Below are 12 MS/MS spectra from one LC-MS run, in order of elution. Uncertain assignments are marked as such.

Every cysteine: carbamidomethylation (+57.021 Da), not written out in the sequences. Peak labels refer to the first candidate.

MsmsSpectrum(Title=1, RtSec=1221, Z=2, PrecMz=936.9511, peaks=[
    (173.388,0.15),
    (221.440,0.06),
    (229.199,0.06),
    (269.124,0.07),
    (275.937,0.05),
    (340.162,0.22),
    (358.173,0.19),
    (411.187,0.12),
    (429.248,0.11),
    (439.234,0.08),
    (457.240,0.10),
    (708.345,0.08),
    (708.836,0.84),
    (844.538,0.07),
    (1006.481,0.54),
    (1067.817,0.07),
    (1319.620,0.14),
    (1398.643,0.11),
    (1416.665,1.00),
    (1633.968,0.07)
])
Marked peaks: none
Shortlist: unknown

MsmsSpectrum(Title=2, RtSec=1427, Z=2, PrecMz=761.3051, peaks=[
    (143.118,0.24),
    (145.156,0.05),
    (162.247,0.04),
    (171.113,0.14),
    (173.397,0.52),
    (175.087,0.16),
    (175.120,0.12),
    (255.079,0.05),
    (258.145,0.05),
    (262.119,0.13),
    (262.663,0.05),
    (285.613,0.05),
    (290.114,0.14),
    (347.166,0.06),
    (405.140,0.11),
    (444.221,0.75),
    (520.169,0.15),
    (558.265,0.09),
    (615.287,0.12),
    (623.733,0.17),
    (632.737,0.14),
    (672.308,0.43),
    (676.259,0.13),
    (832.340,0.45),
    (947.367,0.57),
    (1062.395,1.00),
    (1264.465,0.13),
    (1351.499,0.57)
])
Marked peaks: none
Shortlist: unassigned

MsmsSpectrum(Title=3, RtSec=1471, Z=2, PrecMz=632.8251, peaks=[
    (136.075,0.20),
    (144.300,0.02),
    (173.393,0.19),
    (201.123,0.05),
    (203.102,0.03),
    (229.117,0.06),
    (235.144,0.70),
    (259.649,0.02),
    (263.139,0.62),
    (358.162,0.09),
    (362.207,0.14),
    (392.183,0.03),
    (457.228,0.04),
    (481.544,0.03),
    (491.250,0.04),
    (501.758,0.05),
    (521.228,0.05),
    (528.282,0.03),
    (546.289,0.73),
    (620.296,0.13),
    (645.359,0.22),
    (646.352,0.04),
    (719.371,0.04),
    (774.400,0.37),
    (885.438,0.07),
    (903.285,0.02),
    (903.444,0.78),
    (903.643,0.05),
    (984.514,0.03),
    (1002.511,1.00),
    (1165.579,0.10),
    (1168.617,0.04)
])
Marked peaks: none
Shortlist: unidentified

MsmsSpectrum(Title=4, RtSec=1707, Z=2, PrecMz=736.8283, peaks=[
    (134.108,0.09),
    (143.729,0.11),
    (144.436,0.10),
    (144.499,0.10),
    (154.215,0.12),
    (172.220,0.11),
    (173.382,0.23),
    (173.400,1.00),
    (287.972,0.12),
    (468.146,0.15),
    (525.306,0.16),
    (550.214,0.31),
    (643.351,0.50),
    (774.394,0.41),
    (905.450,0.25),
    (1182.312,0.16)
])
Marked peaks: b5-18 = 550.214, y6 = 643.351, y7 = 774.394, y8 = 905.450
Shortlist:
1. EPDPEMMPSNVAR - 90%
Modified residues: none; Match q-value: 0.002; Source protein: 3-oxoacyl-[acyl-carrier-protein] reductase FabG (fabG3, A0A0D8FRX8); Position in protein: 145-157; Protein's organism: Ferrimicrobium acidiphilum

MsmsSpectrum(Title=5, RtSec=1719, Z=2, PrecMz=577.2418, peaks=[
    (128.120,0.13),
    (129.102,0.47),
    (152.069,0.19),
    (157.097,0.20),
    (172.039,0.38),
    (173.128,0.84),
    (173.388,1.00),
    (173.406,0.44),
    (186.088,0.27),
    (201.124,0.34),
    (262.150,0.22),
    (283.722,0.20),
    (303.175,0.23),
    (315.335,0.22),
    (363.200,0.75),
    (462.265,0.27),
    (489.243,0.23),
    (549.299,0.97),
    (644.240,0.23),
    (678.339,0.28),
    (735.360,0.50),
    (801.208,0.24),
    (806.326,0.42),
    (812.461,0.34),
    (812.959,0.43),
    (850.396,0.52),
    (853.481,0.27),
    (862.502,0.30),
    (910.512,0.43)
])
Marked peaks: none
Shortlist: no confident match

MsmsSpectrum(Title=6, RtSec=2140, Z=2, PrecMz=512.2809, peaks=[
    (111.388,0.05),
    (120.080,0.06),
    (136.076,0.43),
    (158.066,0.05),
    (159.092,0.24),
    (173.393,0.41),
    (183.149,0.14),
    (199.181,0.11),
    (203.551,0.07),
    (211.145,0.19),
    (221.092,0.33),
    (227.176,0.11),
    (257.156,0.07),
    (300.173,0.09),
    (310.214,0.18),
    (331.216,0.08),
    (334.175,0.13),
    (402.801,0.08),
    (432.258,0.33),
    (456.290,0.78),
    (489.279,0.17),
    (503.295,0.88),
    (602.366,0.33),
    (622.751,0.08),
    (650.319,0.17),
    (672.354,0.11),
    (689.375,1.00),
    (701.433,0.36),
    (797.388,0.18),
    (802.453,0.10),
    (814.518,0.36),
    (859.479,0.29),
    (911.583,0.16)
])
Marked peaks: imm(Y) = 136.076, imm(W) = 159.092, b2 = 221.092, LW internal = 300.173, b3 = 334.175, y4 = 432.258, y5 = 503.295, y6-17 = 672.354, y6 = 689.375, y7 = 802.453, y8 = 859.479
Shortlist:
1. YGLWATVGR picked at isotope +1 - 80%
2. none of these - 20%

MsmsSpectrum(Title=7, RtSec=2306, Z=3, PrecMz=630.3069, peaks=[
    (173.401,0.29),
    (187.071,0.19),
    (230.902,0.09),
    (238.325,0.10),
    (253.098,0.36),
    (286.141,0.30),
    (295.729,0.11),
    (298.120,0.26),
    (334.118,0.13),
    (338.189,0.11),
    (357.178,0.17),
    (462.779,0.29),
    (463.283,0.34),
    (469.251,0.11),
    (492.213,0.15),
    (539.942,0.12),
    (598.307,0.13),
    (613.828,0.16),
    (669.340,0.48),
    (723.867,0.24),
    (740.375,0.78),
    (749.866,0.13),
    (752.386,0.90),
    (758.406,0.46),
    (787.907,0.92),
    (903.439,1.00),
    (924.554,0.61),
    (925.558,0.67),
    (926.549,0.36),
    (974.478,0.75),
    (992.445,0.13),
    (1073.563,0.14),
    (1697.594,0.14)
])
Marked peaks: none
Shortlist: unknown

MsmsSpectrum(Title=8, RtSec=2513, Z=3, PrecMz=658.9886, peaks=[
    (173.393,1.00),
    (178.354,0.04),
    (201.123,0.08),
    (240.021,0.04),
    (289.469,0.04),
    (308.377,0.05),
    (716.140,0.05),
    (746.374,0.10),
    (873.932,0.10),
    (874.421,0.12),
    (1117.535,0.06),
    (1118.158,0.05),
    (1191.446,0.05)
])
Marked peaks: a2 = 201.123, y6 = 746.374, y15^2+ = 873.932, y9 = 1117.535
Shortlist:
1. DLDTDGLKEELAELEER - 60%
2. none of these - 40%

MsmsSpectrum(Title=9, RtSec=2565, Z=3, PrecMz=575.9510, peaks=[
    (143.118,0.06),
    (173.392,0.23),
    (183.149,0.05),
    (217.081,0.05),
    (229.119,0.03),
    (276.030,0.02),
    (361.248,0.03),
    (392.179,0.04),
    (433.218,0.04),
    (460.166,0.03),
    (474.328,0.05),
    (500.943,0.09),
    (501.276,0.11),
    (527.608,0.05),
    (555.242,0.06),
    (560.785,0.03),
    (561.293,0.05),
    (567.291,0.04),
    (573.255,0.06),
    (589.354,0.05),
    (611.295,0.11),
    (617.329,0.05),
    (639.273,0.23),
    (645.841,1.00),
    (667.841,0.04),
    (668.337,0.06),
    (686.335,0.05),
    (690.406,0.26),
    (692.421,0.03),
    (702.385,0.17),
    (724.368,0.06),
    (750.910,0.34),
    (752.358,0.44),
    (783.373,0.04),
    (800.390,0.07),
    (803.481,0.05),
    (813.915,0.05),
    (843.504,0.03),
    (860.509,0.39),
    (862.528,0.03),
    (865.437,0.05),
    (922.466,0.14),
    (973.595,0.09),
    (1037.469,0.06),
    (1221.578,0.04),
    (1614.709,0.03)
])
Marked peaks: b2 = 229.119, b3 = 392.179, y10^2+ = 611.295, y11^2+ = 667.841, y11^2+ 13C = 668.337, y8 = 1037.469, y10 = 1221.578
Shortlist:
1. LDYLALGDWHGFYR - 65%
2. none of these - 35%

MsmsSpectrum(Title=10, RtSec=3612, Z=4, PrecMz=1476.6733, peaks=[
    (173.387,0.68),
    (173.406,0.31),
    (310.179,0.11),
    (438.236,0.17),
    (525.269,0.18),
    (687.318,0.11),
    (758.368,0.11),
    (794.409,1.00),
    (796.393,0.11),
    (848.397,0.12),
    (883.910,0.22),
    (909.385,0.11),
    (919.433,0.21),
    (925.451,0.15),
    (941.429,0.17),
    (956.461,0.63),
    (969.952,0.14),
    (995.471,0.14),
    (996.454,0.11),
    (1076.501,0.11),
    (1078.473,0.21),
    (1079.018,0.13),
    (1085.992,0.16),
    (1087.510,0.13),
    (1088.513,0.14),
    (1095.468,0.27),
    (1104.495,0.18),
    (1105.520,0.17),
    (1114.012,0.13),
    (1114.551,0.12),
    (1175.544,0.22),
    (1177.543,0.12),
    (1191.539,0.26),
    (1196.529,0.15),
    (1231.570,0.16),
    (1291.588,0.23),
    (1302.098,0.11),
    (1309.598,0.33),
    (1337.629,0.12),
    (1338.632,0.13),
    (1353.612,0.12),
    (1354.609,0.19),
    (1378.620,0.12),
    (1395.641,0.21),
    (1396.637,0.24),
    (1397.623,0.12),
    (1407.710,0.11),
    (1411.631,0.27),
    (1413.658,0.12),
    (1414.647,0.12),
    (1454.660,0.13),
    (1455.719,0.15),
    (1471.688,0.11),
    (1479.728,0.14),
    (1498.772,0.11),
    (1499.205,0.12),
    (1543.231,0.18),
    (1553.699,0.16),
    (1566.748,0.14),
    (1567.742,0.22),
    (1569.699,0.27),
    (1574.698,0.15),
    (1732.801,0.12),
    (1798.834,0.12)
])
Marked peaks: none
Shortlist: none found

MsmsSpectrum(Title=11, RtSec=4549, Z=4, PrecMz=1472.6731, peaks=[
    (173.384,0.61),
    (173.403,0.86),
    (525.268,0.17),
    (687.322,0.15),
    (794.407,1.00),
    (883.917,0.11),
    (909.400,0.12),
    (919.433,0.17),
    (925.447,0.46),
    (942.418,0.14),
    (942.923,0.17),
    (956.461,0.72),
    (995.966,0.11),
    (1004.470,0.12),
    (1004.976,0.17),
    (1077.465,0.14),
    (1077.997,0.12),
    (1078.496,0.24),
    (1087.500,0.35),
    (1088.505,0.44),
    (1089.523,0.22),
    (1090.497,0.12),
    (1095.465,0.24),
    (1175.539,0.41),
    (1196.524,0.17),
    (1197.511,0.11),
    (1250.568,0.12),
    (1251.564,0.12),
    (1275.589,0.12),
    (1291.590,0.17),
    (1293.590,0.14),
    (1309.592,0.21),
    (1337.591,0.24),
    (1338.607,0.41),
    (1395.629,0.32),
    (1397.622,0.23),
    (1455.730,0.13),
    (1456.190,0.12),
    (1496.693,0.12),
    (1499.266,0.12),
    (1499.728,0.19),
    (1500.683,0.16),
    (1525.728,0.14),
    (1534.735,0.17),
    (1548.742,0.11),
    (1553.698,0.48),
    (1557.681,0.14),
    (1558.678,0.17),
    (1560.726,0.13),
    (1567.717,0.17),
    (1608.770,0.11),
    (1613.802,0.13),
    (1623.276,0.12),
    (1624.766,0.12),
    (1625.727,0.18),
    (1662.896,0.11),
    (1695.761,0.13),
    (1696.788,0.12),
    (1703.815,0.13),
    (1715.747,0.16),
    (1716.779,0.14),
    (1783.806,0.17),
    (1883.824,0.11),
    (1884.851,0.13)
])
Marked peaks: none
Shortlist: not identified

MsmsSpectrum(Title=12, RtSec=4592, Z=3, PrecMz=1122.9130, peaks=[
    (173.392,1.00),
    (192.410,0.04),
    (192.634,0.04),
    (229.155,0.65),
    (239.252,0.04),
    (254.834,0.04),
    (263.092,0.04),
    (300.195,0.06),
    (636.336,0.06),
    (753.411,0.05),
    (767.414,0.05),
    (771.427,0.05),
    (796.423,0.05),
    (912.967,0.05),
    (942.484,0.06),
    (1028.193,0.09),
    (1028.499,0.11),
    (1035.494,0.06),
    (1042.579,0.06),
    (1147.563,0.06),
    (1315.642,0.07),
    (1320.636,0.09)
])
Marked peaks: none
Shortlist: no reliable match

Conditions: The specimen is from Ferrimicrobium acidiphilum DSM 19497. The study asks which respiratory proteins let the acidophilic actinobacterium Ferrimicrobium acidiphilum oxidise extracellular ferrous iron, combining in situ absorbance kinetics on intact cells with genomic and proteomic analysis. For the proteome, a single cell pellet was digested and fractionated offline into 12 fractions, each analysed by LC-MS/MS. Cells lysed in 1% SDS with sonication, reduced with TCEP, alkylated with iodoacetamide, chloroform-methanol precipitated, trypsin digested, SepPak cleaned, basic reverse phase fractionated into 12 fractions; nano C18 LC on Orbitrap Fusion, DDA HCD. The sample: run type: fraction series; strain: DSM 19497; material: cells; fraction: basic reverse phase fraction 03. The protein sample was treated with trypsin for digestion. The spectra come from Orbitrap Fusion, and fragmentation was by HCD.